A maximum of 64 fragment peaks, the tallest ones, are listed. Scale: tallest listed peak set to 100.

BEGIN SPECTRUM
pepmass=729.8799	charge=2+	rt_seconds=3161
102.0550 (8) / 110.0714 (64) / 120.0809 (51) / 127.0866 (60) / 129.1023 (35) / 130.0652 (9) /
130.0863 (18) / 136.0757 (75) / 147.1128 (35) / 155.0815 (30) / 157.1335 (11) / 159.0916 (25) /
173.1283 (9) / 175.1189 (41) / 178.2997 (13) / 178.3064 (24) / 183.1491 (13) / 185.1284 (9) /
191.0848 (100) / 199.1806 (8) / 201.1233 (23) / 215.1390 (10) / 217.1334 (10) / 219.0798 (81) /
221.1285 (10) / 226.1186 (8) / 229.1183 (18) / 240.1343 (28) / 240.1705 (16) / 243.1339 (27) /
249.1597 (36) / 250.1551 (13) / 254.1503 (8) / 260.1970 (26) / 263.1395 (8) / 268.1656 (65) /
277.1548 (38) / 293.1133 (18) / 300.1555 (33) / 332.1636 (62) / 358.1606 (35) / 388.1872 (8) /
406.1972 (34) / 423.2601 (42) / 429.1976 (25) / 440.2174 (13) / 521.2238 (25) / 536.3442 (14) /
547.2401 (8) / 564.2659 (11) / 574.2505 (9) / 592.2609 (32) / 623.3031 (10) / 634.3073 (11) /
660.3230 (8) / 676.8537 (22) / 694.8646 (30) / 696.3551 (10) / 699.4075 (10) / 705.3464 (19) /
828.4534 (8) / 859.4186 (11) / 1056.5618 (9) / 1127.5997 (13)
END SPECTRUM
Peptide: M[Oxidation]ALADLEYIYIK
Confidence: 99%
Chemical formula: C68H107N13O20S; Error: -1.6 ppm; Intensity explained: 52%; Backbone bonds with an ion: 9 of 11; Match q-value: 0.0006; Species: Scylla paramamosain; Observed mass: 1457.745 Da; Termini: one end was not made by the enzyme; Order not shown by the fragments: M1-A2, D5-L6
Ions assigned: Imm-E 102.0550 | y1-H2O 129.1023 | y1-NH3 130.0863 | Imm-Y 136.0757 | y1 147.1128 | b2-CH4SO 155.0815 | a2 191.0848 | b2 219.0798 | y2 260.1970 | b3-CH4SO 268.1656 | internal LAD 300.1555 | b3 332.1636 | internal DLE 358.1606 | internal LEY-H2O 388.1872 | internal LEY 406.1972 | y3 423.2601 | internal ADLE 429.1976 | internal YIY 440.2174 | internal DLEY 521.2238 | y4 536.3442 | b7-CH4SO 696.3551 | y5 699.4075 | y6 828.4534 | b8-CH4SO 859.4186 | y8 1056.5618 | y9 1127.5997

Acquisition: The analysed material came from Scylla paramamosain. The protease here was trypsin. Fragmentation: HCD; instrument: Orbitrap Fusion Lumos.